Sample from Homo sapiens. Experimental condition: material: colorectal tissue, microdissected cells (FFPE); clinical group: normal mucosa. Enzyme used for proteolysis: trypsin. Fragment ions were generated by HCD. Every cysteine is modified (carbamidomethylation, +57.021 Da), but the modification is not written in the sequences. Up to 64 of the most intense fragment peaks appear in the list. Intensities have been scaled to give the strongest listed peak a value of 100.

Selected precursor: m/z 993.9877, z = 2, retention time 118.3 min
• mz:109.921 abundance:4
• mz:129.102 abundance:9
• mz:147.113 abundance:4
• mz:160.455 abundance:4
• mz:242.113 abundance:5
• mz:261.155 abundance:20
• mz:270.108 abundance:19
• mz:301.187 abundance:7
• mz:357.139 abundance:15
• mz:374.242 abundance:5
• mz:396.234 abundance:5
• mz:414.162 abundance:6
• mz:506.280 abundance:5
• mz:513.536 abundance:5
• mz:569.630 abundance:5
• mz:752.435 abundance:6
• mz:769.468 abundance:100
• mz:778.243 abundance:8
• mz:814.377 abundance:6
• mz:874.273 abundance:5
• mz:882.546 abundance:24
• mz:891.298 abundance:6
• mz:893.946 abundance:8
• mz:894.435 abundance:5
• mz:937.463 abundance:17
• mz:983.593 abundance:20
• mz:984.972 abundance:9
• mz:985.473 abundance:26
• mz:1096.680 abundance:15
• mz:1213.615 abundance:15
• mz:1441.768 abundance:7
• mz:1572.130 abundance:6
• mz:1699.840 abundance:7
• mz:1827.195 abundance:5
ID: [Acetyl]-ASSSGNDDDLTIPRAAINK
Confidence in the match: very high
PTMs: acetylation on the N-terminus | Elemental formula: C81H135N25O33 | Monoisotopic mass: 1985.9654 Da | Error: -2.3 ppm | Bond coverage: 11 of 18 | Taxon: Homo sapiens | Precursor neutral mass: 1985.961 Da | Residues whose order the peaks leave open: S4-N6, P13-A16
Matched peaks: 129.102: y1-H2O, 147.113: y1, 261.155: y2, 270.108: b3-H2O, 357.139: b4-H2O, 374.242: y3, 396.234: int PRAA, 414.162: b5-H2O, 752.435: y7-NH3, 769.468: y7, 874.273: b9-NH3, 882.546: y8, 891.298: b9, 893.946: y17^2, 937.463: y18^2, 983.593: y9, 984.972: precursor-H2O^2, 985.473: precursor-NH3^2, 1096.680: y10, 1441.768: y13, 1699.840: y16